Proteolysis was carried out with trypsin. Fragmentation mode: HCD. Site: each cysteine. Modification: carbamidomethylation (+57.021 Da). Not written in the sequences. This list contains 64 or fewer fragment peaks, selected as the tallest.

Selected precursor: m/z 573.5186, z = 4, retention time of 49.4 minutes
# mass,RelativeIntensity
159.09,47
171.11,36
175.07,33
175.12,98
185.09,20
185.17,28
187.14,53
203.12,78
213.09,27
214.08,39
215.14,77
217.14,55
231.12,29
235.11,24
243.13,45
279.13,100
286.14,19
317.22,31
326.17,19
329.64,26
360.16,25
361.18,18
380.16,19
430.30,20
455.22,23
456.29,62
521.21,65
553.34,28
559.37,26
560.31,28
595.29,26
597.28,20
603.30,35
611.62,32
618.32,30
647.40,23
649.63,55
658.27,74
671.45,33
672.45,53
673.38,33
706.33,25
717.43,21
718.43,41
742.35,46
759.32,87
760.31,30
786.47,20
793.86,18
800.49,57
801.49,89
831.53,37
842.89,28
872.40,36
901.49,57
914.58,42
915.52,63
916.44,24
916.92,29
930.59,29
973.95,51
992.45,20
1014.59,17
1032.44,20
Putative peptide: SSGLDFVRPNWCITHCADR (0.99)
Elemental formula: C97H147N31O30S2
Theoretical neutral mass: 2290.0372 Da
Cleavages seen: 11 of 18
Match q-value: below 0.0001
Measured neutral mass: 2290.045 Da
Fragment ions:
175.12,y1+
759.32,y6+
658.27,y5+
521.21,y4+
649.63,y15+++
973.95,y15++
159.09,W immonium
214.08,b3-H2O+
872.40,y7+
175.07,b2+
842.89,y13++
329.64,y5++
916.44,y14++
992.45,b17-H2O++
1032.44,y8+
380.16,y6++
286.14,internal GLD
361.18,y3+
Likely co-fragmented peptide: ETIELQIGLK/2 at m/z 572.34, with y3+ 317.22, y4+ 430.30, y6+ 671.45, y7+ 800.49